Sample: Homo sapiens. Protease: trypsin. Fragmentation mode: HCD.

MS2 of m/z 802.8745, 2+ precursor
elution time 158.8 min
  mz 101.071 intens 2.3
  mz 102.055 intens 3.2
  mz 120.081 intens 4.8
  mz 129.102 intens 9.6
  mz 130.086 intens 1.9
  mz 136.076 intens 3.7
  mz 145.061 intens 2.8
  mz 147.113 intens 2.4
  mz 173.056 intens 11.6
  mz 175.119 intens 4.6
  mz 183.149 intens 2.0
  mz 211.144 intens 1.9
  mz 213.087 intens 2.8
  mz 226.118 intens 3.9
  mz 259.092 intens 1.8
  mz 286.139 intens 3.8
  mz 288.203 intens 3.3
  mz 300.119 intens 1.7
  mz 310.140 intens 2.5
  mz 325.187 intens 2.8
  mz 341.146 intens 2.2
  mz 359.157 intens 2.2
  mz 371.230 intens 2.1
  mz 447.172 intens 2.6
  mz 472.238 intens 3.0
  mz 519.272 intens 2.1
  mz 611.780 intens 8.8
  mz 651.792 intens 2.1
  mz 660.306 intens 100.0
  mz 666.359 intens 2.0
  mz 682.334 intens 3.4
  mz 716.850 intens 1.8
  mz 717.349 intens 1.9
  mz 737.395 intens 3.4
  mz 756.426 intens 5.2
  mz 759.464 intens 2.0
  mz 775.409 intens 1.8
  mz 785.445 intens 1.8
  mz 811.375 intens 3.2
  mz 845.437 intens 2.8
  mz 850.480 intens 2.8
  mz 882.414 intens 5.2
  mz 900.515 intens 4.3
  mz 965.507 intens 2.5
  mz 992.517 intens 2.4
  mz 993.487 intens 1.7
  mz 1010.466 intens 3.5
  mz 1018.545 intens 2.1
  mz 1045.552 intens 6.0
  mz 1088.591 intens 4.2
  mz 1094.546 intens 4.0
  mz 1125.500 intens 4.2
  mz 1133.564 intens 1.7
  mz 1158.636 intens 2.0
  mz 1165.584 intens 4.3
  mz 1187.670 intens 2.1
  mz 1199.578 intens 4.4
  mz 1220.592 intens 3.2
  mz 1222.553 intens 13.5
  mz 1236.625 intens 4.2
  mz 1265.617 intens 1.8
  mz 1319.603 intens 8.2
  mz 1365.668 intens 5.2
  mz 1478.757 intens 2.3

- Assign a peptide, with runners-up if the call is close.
  [+43.0058]-ELPPDQAEYC[+57.0215]IAR, 99%

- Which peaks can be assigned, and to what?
  175.12: y1
519.27: y4
682.33: y5
811.38: y6
882.41: y7
1010.47: y8
1125.50: y9
1222.55: y10
611.78: y10^2
1319.60: y11
660.31: y11^2
716.85: y12^2
173.06: b1
286.14: b2
651.79: y11-NH3^2
145.06: a1
183.15: int LP-CO
211.14: int LP
213.09: int PD
310.14: int PPD
341.15: int PDQ
101.07: Imm-Q
102.06: Imm-E
136.08: Imm-Y
717.35: y12^2 iso1

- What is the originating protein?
  Alpha-actinin-1 (ACTN1, P12814), residues 851 to 863; number of other genes with the same peptide: 1.